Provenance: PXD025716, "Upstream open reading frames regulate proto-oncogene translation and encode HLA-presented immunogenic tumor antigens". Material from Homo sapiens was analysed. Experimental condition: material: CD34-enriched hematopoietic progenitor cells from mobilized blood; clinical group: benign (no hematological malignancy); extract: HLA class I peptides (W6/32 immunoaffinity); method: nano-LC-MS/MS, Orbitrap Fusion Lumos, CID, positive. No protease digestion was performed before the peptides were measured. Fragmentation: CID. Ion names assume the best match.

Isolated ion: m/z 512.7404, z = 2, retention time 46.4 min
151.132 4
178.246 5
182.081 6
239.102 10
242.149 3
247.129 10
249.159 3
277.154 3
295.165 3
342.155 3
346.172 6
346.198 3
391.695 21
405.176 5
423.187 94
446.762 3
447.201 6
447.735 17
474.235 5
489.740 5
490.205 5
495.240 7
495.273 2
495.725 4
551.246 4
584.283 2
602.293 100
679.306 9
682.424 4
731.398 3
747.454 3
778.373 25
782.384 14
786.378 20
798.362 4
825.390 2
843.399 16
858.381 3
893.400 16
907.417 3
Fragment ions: 182.081 -> y1; 239.102 -> y2; 346.172 -> b3; 405.176 -> y4-H2O; 423.187 -> y4; 474.235 -> b4; 551.246 -> y5; 584.283 -> b5-H2O; 602.293 -> b5; 679.306 -> y6; 786.378 -> b7; 825.390 -> b8-H2O; 843.399 -> b8
Peptide call: TPFQQPSGY - high
Mods: none
Formula: C47H65N11O15
Mass error: +0.1 ppm
Intensity explained: 61%
Bond coverage: 5 of 8